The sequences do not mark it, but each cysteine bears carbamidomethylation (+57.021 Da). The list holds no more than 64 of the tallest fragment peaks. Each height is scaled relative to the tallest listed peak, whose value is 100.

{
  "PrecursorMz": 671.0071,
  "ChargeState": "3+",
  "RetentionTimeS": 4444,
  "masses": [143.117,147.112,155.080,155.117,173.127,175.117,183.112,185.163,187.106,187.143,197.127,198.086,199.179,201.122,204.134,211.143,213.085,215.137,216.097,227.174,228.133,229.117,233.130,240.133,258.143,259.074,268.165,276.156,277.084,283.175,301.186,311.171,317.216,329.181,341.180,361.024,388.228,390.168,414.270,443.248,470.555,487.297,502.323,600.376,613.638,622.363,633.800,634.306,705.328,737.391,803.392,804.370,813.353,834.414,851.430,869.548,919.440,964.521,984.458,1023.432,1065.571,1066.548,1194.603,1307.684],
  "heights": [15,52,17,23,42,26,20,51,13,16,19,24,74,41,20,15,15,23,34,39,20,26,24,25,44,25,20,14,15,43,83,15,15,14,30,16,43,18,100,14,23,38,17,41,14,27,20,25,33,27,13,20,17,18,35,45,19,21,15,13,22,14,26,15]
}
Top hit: AGSIVEM(ox)IETLNDAHPGLK (0.99)
Mass error: -4.8 ppm; Observed mass: 2009.999 Da; Order not fixed by the main ion series: A1-S3, V5-M7, A14-H15, G17-L18
Fragment assignments: 414.270 [y_4], 301.186 [a_4], 147.112 [y_1], 258.143 [int. GSI], 851.430 [y_8], 216.097 [b_3], 622.363 [y_6], 737.391 [y_7], 1194.603 [y_11], 240.133 [int. GSI-H2O], 198.086 [b_3-H2O], 1065.571 [y_10], 964.521 [y_9], 268.165 [int. PGL], 834.414 [y_8-NH3], 390.168 [int. EM(ox)I], 311.171 [b_4-H2O], 317.216 [y_3], 1307.684 [y_12], 329.181 [b_4]

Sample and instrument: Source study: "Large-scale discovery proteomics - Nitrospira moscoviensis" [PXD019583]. Sample source (organism): Nitrospira moscoviensis. Recorded for this sample: run type: fraction series; strain: M-1; genome: NZ_CP011801.1; material: cells; medium: NOB mineral salts medium with nitrite; setting: membrane bioreactor, steady state; extract: soluble protein fraction, high pH reversed-phase fractionated; fraction: high pH fraction 6. Proteolysis was carried out with trypsin. Spectrometer: Q Exactive.